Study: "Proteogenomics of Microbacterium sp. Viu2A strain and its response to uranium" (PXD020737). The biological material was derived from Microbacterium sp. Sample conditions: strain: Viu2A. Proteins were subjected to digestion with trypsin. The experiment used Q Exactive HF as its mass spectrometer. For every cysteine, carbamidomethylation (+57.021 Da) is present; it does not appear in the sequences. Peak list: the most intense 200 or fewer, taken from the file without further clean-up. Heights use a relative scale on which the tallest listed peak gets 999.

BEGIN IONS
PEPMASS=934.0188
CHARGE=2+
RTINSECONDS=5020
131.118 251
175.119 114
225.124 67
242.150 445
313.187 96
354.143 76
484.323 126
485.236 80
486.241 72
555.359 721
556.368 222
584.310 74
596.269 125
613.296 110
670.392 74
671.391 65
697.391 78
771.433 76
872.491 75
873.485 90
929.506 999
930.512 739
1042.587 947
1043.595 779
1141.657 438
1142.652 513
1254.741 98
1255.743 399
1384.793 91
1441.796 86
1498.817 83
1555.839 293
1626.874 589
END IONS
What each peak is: 175.119 y1, 225.124 b2-17, 242.150 b2, 313.187 b3, 484.323 y4, 555.359 y5, 556.368 y5 iso1, 596.269 b7-17, 613.296 b7, 670.392 y6, 671.391 y6 iso1, 771.433 y7, 872.491 y8, 929.506 y9, 930.512 y9 iso1, 1042.587 y10, 1043.595 y10 iso1, 1141.657 y11, 1142.652 y11 iso1, 1254.741 y12
Shortlist:
* LQAGGGELVIGTTDAPIVR, confident, 99%
Mods: none
Calculated monoisotopic mass: 1866.0211 Da
Error: +1.1 ppm
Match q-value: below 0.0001
Observed mass: 1866.023 Da